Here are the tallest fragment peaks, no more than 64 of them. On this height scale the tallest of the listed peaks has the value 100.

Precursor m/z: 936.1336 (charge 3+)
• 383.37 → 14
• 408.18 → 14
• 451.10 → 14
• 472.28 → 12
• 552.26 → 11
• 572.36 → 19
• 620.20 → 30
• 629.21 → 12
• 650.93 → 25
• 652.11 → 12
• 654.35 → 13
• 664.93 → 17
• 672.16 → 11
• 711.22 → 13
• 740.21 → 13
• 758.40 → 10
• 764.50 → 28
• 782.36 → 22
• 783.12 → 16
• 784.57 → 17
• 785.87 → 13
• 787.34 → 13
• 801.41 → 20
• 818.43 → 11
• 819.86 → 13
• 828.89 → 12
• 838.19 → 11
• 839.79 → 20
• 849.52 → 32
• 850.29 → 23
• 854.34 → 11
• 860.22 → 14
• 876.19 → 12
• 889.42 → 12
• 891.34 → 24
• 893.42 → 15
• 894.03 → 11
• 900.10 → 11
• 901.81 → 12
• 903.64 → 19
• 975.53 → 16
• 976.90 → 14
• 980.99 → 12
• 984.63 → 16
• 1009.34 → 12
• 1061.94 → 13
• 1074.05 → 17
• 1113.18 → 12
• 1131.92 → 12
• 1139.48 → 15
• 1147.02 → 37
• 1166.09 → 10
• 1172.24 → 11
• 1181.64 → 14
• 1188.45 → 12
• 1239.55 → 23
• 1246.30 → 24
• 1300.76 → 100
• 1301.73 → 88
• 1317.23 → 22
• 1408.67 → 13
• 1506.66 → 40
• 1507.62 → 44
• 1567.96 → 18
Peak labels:
975.53 → y9
1300.76 → y12 +PEV
650.93 → y12^2
1567.96 → y15 +PAV
784.57 → y15^2
976.90 → y18^2 +QQQ
1147.02 → y22^2
572.36 → b7
740.21 → b9 +PA
1239.55 → b13
1506.66 → b16 +PAV
1074.05 → b22^2
1172.24 → b24-H2O^2
1301.73 → y12 13C
1507.62 → b16 13C
Best match: EASGAVGPADQQQPAVPEVTDVTLEAAR (probable)
Calculated monoisotopic mass: 2805.3781 Da | Matched intensity: 39% | Precursor neutral mass: 2805.379 Da | Residues whose order the peaks leave open: E1-V6, P8-A9, P14-V16, P17-V19, T20-V22, T23-R28

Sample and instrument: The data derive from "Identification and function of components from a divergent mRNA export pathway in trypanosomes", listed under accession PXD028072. Species of origin: Trypanosoma cruzi Dm28c. Conditions of this sample: strain: Dm28c; genotype: wild type. Digestion: trypsin. Mass spectrometer used: LTQ Orbitrap XL ETD. Expect fragment mass errors of up to 0.5 m/z.